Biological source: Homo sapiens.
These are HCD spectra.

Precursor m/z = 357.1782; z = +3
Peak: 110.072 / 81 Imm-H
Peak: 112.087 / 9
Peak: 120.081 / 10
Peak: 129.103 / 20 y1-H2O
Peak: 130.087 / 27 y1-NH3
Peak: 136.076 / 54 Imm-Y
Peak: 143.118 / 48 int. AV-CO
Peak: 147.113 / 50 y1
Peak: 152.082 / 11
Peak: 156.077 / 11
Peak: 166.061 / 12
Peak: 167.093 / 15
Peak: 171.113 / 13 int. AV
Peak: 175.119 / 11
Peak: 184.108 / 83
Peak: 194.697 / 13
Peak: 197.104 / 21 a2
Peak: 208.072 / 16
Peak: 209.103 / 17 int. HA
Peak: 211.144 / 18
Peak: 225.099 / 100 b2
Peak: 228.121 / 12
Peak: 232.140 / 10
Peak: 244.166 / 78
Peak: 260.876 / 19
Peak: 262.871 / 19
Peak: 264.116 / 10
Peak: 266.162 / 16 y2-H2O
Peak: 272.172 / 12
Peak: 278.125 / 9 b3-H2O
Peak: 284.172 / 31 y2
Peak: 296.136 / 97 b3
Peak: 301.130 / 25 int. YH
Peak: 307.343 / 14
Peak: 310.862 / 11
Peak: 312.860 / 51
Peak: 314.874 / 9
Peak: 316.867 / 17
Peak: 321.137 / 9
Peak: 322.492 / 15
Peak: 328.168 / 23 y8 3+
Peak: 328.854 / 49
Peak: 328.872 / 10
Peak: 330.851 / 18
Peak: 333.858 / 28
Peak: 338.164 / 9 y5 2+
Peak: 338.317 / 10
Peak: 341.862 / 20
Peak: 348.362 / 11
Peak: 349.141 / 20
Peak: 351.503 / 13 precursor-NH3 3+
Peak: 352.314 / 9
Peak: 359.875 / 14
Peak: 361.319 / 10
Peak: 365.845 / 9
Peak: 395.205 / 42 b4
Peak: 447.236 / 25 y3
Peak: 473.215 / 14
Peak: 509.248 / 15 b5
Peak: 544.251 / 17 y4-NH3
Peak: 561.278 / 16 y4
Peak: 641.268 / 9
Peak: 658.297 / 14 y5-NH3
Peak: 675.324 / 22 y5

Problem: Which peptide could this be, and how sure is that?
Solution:
* SHAVNNYHK - near certain, 99%